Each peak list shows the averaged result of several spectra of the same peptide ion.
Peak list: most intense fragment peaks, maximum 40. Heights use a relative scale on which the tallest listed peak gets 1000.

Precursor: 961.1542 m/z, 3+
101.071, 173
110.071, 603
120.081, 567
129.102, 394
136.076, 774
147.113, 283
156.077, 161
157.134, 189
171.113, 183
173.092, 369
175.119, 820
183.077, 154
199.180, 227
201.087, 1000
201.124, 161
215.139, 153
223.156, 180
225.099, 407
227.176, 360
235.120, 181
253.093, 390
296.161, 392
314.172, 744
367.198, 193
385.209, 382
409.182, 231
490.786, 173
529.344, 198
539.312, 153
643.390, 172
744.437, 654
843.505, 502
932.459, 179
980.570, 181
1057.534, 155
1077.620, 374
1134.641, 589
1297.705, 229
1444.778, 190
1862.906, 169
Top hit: EALALGVN(+0.98)HIDTSDFYGPHVTNQIIR
Conf.: 0.99
Modified residues: deamidation on N8 | Protein match: Pyridoxine 4-dehydrogenase (pdxI, P25906) | Order taken from the database: E1-A2, L5-I10, D11-D14, Q23-I25
Fragment matches: 101.07: imm. Q, 110.07: imm. H, 120.08: imm. F, 136.08: imm. Y, 171.11: LG internal, 173.09: a2, 175.12: y1, 183.08: b2-18, 199.18: II-28 internal, 201.09: b2, 201.12: VT internal, 225.10: N(+0.98)H-28 internal, 227.18: II internal, 235.12: PH internal, 253.09: N(+0.98)H internal, 296.16: b3-18, 314.17: b3, 367.20: b4-18, 385.21: b4, 409.18: GVN(+0.98)H internal, 490.79: y8(2+), 529.34: y4, 539.31: y9(2+), 643.39: y5, 744.44: y6, 843.51: y7, 980.57: y8, 1077.62: y9, 1134.64: y10, 1297.71: y11, 1444.78: y12, 1862.91: y16

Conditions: Origin (species): Escherichia coli. Fragmented by HCD.